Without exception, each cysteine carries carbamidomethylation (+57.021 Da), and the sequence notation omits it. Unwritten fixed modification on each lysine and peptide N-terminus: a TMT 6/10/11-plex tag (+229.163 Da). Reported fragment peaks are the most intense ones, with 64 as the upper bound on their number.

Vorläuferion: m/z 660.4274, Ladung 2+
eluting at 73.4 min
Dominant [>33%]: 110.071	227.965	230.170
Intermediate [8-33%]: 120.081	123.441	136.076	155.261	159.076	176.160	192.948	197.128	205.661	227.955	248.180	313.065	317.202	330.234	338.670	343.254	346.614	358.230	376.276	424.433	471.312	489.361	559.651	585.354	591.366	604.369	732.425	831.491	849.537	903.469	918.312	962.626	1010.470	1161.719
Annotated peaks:
376.28  y1 +K
489.36  y2 +L
849.54  y5 +NFV
962.63  y6 +L
358.23  b1 +Q
471.31  b2 +L
585.35  b3 +N
732.43  b4 +F
831.49  b5 +V
330.23  a1
120.08  Imm-F
230.17  intact tag
Potential peptides:
* QLNFVLK, 98%
PTMs: only the fixed ones
Monoisotopic mass: 1318.8379 Da
Error: +1.8 ppm
Bond coverage: 6 of 6
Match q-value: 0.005
Protein match: Large ribosomal subunit protein uL22m (mRpL22, Q9VXB5)
Protein positions: 124-130
Order not shown by the fragments: none

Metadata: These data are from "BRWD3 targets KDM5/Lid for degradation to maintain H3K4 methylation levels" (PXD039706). Organism(s): Drosophila melanogaster. Conditions of this sample: material: embryos; time: 18-24 h after egg laying; extract: anti-HA immunoprecipitation; mixed conditions: BRWD3-HA IP and Oregon-R control IP, 3 replicates each. The digest was prepared with trypsin. MS2 spectra: HCD, acquired on Orbitrap Fusion.